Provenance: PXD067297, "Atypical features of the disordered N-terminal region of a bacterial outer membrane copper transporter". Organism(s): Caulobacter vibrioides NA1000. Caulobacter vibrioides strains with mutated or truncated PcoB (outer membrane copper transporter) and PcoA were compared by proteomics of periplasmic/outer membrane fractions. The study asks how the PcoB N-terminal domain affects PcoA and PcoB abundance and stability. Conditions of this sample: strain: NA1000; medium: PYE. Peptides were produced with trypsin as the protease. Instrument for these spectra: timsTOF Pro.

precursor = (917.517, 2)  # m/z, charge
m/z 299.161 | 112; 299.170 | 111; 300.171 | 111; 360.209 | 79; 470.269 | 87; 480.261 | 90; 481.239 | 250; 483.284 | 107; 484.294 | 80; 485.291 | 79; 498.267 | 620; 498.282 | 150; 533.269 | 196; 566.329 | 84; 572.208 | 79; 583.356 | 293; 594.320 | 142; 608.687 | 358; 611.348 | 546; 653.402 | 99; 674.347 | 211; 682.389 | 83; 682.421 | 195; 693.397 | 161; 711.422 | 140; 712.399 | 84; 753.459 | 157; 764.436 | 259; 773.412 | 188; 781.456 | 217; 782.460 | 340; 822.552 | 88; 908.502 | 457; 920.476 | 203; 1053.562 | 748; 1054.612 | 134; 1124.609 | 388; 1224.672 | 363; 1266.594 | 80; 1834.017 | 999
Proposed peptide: QGLQALVAPPAGLTQVDR
Estimated confidence: 0.90
Other possibilities: none close
Monoisotopic mass: 1833.0108 Da
Matched intensity: 60%
Specificity: one end was not made by the enzyme
Assignments:
mz,ion
299.17,b3
470.27,a5
480.26,b5-H2O
481.24,b5-NH3
498.27,b5
583.36,a6
594.32,b6-NH3
611.35,b6
693.40,b7-NH3
753.46,a8
764.44,b8-NH3
781.46,b8
908.50,p-H2O^2
1053.56,y10
1124.61,y11
1834.02,p